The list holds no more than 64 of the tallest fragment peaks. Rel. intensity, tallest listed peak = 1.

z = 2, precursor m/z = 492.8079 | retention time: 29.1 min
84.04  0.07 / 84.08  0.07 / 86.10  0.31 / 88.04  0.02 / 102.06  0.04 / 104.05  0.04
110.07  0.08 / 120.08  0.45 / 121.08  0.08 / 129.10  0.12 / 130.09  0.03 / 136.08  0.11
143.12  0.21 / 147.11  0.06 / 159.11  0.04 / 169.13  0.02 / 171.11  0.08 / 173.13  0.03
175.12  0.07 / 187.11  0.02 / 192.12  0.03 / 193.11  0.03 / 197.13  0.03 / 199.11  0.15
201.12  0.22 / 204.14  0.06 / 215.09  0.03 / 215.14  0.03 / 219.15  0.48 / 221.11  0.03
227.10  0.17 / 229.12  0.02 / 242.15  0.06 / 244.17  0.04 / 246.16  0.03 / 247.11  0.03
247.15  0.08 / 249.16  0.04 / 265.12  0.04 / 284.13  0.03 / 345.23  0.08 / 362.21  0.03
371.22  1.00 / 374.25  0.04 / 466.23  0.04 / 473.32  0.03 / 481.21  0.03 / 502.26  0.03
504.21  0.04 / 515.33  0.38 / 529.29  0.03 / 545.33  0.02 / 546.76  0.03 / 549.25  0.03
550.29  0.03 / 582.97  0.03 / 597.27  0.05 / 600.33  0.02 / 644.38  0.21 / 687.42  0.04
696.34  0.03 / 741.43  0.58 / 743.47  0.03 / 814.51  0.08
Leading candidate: AVAVVVEGIK (confidence 85%)
Modified residues: none
Elemental formula: C45H81N11O13
Theoretical neutral mass: 983.6015 Da
Mass error: -0.3 ppm
Matched intensity: 18%
Bonds covered: 4 of 9
Residues the ladder does not order: A1-V2, V6-I9
Peak labels:
| m/z | ion |
|---|---|
| 86.10 | imm L/I |
| 143.12 | a2 |
| 129.10 | y1-H2O |
| 814.51 | y8 |
| 171.11 | b2 |
| 84.08 | imm K-NH3 |
| 84.04 | imm E-H2O |
| 242.15 | b3 |
| 147.11 | y1 |
| 102.06 | imm E |
| 130.09 | y1-NH3 |
| 743.47 | y7 |
| 545.33 | y5 |

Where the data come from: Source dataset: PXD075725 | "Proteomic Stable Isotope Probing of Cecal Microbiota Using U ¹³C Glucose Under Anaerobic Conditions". Sample details: organism: mouse cecal microbiota; treatment: 100% U-13C glucose labelling; medium: deoxygenated M9 medium with 0.3 g/L sodium thioglycolate; setting: anaerobic incubation. The peptides result from digestion with trypsin. MS/MS on Orbitrap Fusion Lumos, fragmentation by HCD.